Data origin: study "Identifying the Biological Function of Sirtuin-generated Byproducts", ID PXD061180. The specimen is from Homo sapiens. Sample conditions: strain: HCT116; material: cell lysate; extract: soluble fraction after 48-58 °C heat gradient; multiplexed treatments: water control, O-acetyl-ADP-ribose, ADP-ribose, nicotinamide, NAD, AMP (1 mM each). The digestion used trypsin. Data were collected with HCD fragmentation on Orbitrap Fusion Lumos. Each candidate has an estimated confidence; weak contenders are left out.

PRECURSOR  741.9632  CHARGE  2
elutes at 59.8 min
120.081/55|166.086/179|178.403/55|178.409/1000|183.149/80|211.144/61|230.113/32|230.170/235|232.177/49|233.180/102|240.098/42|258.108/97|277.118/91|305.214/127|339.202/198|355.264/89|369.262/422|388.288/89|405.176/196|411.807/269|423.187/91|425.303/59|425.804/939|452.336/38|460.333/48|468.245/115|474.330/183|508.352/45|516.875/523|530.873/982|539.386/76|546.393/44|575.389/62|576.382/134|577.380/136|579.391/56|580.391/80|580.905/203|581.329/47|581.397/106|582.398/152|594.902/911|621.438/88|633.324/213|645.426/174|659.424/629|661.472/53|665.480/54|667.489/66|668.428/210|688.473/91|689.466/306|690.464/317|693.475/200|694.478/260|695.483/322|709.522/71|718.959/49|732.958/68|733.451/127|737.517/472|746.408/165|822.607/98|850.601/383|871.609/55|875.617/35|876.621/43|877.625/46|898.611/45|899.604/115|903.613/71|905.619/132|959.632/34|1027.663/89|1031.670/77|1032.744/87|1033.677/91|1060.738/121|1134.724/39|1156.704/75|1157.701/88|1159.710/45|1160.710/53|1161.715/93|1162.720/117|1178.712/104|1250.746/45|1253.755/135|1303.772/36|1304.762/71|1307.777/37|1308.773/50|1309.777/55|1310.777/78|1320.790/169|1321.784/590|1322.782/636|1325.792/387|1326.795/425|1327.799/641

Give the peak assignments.
166.086,y(1) +F
423.187,y(3) +QE
633.324,y(5) +PI
746.408,y(6) +L
737.517,b(1) +[TMTpro]-K[TMTpro]
850.601,b(2) +L
1060.738,b(4) +PI
530.873,b(4) 2+
594.902,b(5) 2+ +Q
659.424,b(6) 2+ +E
277.118,y(2)-H2O
405.176,y(3)-H2O
709.522,a(1)
822.607,a(2)
1032.744,a(4)
732.958,p-H2O 2+
733.451,p-NH3 2+
339.202,int. PIQ
468.245,int. PIQE
120.081,F immonium
305.214,tag ion

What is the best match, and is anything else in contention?
[TMTpro]-K[TMTpro]LPIQEF (probable, 90%)

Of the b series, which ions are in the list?
b1, b2, b4, b5 and b6.